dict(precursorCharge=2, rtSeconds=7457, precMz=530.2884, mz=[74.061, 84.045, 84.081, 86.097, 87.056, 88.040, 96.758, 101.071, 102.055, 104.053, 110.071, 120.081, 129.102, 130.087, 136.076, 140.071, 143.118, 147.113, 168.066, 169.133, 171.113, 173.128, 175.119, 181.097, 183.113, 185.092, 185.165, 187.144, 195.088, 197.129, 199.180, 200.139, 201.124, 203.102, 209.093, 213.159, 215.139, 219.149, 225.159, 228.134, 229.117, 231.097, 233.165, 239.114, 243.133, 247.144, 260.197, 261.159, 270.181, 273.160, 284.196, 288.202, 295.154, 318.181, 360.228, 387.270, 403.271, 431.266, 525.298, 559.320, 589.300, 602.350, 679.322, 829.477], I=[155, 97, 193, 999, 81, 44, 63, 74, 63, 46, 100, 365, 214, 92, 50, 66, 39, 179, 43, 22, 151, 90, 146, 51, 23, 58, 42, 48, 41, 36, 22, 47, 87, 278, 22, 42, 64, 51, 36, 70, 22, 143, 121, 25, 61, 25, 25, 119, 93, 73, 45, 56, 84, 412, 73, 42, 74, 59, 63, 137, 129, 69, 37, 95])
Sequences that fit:
#1 TENLDQVLK [secure, 98%]
PTMs: none; Elemental formula: C45H78N12O17; Bonds covered: 4 of 8; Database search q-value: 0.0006; Measured neutral mass: 1058.562 Da; Order taken from the database: T1-E2, N3-L4, D5-V7
Fragment ions:
y1 147.11
y2 260.20
y5 602.35
y7 829.48
b2 231.10
y1-H2O 129.10
y1-NH3 130.09
a1 74.06
a2 203.10
Imm-E-H2O 84.05
Imm-K-NH3 84.08
Imm-L/I 86.10
Imm-N 87.06
Imm-D 88.04
Imm-Q 101.07
Imm-E 102.06

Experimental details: The origin of the sample is Trichoplax sp. H2. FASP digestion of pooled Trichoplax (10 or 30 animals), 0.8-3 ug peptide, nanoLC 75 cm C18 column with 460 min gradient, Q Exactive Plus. Recorded for this sample: material: whole animals. Digestion was done with trypsin. Peptides were fragmented with HCD.